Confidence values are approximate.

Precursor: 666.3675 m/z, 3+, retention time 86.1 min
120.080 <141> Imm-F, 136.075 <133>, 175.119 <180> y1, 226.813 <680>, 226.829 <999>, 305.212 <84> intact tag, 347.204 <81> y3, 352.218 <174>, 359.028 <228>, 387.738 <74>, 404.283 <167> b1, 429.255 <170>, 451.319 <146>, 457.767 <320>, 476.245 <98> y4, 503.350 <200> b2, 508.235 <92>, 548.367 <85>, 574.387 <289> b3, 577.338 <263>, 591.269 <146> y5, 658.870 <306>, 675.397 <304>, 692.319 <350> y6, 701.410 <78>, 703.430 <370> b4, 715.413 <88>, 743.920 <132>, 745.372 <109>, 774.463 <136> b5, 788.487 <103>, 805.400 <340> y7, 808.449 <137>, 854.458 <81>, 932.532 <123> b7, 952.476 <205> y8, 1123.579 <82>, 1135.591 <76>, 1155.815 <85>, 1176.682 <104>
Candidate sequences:
  [TMTpro]-VVAEATGLFLTDETAR (confidence 0.50)
  [TMTpro]-VVAEATGIFLTDETAR (confidence 0.50)
Mass alone cannot separate the I and L versions.

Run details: Cleavage enzyme: trypsin. For these measurements the instrument was Orbitrap Fusion Lumos.